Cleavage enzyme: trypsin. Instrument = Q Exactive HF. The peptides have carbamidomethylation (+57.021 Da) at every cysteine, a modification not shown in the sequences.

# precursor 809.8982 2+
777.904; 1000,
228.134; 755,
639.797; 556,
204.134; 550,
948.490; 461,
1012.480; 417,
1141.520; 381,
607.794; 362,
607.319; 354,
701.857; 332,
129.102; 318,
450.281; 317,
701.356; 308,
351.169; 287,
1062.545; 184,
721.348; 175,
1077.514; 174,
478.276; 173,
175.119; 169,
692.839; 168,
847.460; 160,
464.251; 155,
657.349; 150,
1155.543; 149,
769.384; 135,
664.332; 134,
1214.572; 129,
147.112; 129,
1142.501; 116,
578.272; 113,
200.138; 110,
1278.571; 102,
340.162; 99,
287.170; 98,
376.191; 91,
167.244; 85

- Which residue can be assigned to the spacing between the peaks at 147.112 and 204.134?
  That is a gap of 57.022, so it matches glycine (G) (residue mass 57.021).

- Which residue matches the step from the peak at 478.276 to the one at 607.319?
  A difference of 129.043 is observed; it matches glutamate (E), residue mass 129.043.

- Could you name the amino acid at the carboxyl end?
  Lysine (K)

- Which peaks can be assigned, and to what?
  147.11 is y1+ | 204.13 is y2+ | 351.17 is y3+ | 464.25 is y4+ | 664.33 is y6+ | 721.35 is y7+ | 1012.48 is y9+ | 1141.52 is y10+ | 1278.57 is y11+ | 639.80 is y11++ | 228.13 is b2+ | 478.28 is b4+ | 607.32 is b5+ | 1155.54 is b10+ | 578.27 is b10++ | 129.10 is y1-H2O+ | 287.17 is y3-CH4SO+ | 1077.51 is y10-CH4SO+ | 1214.57 is y11-CH4SO+ | 607.79 is y11-CH4SO++ | 200.14 is a2+ | 450.28 is a4+

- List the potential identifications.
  {"LNIHEYQGAELM[Oxidation]GK": 0.99}

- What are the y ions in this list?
  y1, y2, y3, y4, y6, y7, y9, y10 and y11.